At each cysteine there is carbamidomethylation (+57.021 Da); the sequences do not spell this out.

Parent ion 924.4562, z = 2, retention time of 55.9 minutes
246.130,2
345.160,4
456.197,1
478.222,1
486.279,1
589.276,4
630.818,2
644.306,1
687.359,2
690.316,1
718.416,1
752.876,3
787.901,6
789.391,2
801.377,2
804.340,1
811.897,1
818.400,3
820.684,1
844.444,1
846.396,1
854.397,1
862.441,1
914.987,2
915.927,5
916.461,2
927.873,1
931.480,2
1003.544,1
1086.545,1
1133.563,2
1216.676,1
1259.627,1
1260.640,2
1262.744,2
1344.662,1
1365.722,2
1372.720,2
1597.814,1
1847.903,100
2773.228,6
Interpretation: CLAMIQEAIKQEEER 65%; else CIAMIQEAIKQEEER 35%
The I/L forms fit the peaks equally well.
Assigned peaks (top candidate): a2 246.130, b3 345.160, b5 589.276, y5 690.316, y13²⁺ 787.901, y6-NH3 801.377, y6 818.400, y14²⁺ 844.444, b7 846.396, precursor-NH3²⁺ 915.927, y7 931.480, y10 1259.627, y11 1372.720, precursor 1847.903

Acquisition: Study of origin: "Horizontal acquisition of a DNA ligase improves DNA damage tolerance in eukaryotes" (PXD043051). Biological source: Adineta vaga. Conditions of this sample: material: whole animal soluble protein extract. Enzyme: trypsin. Instrument: timsTOF Pro.